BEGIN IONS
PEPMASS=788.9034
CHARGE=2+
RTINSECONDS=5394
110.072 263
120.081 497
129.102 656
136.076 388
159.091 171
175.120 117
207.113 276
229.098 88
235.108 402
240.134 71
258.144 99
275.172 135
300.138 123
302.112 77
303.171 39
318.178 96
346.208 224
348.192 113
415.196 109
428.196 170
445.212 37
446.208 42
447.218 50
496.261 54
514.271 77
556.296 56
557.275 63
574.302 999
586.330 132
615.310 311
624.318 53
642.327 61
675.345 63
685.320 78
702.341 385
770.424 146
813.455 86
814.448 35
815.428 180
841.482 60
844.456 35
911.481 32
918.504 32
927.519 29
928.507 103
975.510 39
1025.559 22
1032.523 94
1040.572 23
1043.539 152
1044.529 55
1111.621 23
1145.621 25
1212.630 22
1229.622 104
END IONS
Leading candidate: SFIWDLISPAENGK
ID confidence: 99%
Calculated monoisotopic mass: 1575.7933 Da
Matched intensity: 47%
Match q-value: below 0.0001
Source protein: Chromodomain-helicase-DNA-binding protein 8 (Chd8, Q09XV5)
Residues: 1504-1517
Order not fixed by the main ion series: S1-F2, P9-A10, N12-K14
Annotated peaks: {"129.102": "y1-H2O", "120.081": "Imm-F", "235.108": "b2", "702.341": "y7", "615.310": "y6", "207.113": "a2", "815.428": "y8", "159.091": "Imm-W", "1043.539": "y10", "348.192": "b3", "415.196": "internal IWD", "1229.622": "y11", "928.507": "y9", "318.178": "y3", "685.320": "y7-NH3", "447.218": "y4", "911.481": "y9-NH3"}

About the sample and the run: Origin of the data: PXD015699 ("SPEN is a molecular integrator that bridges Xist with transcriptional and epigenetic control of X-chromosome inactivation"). The specimen is from Mus musculus. Digested with trypsin. MS/MS on Q Exactive HF-X, fragmentation by HCD.